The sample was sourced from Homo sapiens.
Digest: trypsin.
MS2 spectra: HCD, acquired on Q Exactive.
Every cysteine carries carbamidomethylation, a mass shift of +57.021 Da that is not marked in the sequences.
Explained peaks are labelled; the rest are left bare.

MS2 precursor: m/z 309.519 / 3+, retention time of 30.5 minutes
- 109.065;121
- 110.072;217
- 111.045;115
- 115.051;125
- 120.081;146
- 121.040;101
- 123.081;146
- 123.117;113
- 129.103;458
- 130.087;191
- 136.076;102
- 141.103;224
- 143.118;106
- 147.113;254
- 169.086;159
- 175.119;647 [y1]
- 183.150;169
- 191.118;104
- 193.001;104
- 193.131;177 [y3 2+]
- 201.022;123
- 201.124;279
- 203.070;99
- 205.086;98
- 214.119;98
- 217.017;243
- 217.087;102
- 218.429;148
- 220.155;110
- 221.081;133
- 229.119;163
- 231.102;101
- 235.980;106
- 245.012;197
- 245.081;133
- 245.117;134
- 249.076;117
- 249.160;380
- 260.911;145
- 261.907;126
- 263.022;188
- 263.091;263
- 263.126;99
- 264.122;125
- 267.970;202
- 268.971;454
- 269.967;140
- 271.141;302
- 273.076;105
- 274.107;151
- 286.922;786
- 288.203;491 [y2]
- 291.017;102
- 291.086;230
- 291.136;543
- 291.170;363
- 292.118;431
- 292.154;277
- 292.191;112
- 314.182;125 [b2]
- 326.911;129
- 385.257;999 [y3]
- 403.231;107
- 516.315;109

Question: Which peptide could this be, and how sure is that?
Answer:
- AK(+114.04)LDPLR [0.85]
- anything else [0.15]

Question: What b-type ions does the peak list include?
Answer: b2.

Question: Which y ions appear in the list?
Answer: y1, y2 and y3.

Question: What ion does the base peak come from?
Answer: The ion at m/z 385.257 is y3, corresponding to the last 3 residues (PLR), charge 1+.